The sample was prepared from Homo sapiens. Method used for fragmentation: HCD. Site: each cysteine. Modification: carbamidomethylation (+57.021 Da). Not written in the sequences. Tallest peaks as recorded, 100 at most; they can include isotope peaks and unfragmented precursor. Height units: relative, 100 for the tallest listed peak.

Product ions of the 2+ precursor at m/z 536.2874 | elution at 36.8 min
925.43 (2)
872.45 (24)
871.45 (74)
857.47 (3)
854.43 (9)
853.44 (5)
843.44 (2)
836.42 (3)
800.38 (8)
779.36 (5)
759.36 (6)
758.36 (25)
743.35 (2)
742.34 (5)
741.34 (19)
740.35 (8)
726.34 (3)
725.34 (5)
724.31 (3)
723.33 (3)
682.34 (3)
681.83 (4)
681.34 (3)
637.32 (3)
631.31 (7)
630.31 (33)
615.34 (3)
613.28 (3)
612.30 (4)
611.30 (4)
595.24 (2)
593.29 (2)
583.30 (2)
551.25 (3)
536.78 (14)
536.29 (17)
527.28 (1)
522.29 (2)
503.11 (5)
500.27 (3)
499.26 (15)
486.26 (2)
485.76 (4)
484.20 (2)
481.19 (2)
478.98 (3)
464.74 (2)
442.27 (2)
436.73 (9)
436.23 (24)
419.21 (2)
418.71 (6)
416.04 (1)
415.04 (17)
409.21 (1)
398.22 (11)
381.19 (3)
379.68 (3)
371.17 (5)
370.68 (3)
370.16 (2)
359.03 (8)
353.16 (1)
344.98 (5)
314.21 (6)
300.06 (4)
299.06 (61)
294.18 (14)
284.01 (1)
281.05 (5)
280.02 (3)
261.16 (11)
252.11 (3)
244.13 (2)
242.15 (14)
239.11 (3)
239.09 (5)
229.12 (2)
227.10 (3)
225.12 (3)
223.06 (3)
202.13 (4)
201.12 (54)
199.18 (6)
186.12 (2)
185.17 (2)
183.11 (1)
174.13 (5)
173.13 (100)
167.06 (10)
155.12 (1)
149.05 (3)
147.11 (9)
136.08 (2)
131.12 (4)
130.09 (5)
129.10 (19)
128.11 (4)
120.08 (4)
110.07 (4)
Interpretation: TVLQMTHNK (99%)
Modified residues: none
Monoisotopic mass: 1070.5543 Da
Cleavages seen: 8 of 8
From protein: Optineurin (OPTN, Q96CV9)
Residues: 387-395
Organism: Homo sapiens
Observed mass: 1070.560 Da
Order not fixed by the main ion series: none
Peaks accounted for:
imm H 110.07
y1-H2O 129.10
y1-NH3 130.09
y1 147.11
a2 173.13
a2 isotope 174.13
b2-H2O 183.11
b2 201.12
b2 isotope 202.13
int(TH) 239.11
int(LQ) 242.15
y2-NH3 244.13
int(HN) 252.11
y2 261.16
b3 314.21
int(THN) 353.16
int(MTH) 370.16
y6-H2O++ 370.68
y6-NH3++ 371.17
y6++ 379.68
y3-NH3 381.19
y3 398.22
y7++ 436.23
y7++ isotope 436.73
b4 442.27
int(MTHN) 484.20
y8++ 485.76
y8++ isotope 486.26
y4 499.26
y4 isotope 500.27
prec-H2O++ 527.28
prec++ 536.29
y5-NH3 613.28
y5 630.31
y5 isotope 631.31
y6-H2O 740.35
y6-NH3 741.34
y6-NH3 isotope 742.34
y6 758.36
y6 isotope 759.36
y7-H2O 853.44
y7-NH3 854.43
y7 871.45
y7 isotope 872.45